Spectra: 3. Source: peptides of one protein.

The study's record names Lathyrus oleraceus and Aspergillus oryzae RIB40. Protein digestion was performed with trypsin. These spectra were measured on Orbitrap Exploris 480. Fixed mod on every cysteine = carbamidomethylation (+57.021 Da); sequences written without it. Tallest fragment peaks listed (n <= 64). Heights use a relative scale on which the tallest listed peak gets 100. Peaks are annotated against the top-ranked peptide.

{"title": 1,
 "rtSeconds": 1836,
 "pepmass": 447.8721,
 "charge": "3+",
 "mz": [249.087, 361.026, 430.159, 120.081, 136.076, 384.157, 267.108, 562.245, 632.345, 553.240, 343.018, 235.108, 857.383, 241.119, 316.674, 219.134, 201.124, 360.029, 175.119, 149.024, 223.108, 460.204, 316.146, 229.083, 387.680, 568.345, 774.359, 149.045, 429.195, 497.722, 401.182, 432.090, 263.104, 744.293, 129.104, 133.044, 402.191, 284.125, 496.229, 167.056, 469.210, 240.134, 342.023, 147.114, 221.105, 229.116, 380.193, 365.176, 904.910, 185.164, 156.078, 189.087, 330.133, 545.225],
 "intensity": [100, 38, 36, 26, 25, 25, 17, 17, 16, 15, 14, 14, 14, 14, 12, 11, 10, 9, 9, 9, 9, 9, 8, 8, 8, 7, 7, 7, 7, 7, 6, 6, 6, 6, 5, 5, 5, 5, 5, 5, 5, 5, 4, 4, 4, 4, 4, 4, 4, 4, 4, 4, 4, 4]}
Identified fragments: y2 = 219.134; b2 = 267.108; b3 = 380.193; b6 = 774.359; b6++ = 387.680; b7++ = 469.210; b9++ = 562.245; y2-H2O = 201.124; y3-H2O = 316.146; b7-H2O++ = 460.204; b9-H2O++ = 553.240; immonium Y = 136.076
Best match: EHLEQHYADLS 98%

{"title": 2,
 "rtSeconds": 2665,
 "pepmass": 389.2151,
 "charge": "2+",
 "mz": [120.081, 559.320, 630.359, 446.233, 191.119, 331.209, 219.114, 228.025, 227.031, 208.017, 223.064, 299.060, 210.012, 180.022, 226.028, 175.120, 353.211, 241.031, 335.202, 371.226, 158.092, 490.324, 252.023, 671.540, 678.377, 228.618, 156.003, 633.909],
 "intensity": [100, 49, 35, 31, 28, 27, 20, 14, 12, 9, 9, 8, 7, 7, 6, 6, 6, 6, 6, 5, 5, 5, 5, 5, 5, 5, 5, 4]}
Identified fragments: y1 = 175.120; y3 = 331.209; y4 = 446.233; y5 = 559.320; y6 = 630.359; b2 = 219.114; y1-NH3 = 158.092; a2 = 191.119; immonium F = 120.081
Best match: FAIDVGR 99%

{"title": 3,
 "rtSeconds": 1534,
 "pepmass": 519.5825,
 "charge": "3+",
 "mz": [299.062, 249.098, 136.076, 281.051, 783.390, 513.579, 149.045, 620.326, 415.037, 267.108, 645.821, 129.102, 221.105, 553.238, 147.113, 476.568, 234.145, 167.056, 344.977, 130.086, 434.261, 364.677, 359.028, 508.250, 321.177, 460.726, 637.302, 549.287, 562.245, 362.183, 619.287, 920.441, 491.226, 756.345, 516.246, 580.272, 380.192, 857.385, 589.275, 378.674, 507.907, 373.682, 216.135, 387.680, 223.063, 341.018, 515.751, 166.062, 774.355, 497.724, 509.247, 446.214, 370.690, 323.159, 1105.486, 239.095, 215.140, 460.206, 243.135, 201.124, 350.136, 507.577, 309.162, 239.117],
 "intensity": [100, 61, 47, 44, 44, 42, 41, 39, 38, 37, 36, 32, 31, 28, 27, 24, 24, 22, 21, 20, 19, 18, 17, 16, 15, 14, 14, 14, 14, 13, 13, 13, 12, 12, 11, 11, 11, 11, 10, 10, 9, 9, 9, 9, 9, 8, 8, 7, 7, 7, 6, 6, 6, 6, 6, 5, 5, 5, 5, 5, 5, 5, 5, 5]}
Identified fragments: y1 = 147.113; y2 = 234.145; y3 = 321.177; y4 = 434.261; y5 = 549.287; y6 = 620.326; y7 = 783.390; y8 = 920.441; y8++ = 460.726; y10++ = 589.275; y11++ = 645.821; y12+++ = 476.568; b2 = 267.108; b3 = 380.192; b5 = 637.302; b6 = 774.355; b6++ = 387.680; b9++ = 562.245; y1-H2O = 129.102; y1-NH3 = 130.086; y2-H2O = 216.135; y9-H2O++ = 515.751; y9-NH3++ = 516.246; y10-H2O++ = 580.272; b2-H2O = 249.098; b3-H2O = 362.183; b4-H2O = 491.226; b5-H2O = 619.287; b6-H2O = 756.345; b6-H2O++ = 378.674; b7-H2O++ = 460.206; b9-H2O++ = 553.238; a2 = 239.117; precursor-H2O+++ = 513.579; LS internal = 201.124; LE-CO internal = 215.140; LE internal = 243.135; YAD internal = 350.136; HLEQ internal = 508.250; immonium Y = 136.076
Best match: EHLEQHYADLSSK 99%

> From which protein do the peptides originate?
Nucleoside diphosphate kinase (AO090102000558, Q2UA38, Aspergillus oryzae).

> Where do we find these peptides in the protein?
EHLEQHYADLS (45-55), EHLEQHYADLSSK (45-57), FAIDVGR (107-113).

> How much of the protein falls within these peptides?
20/153 residues (13%).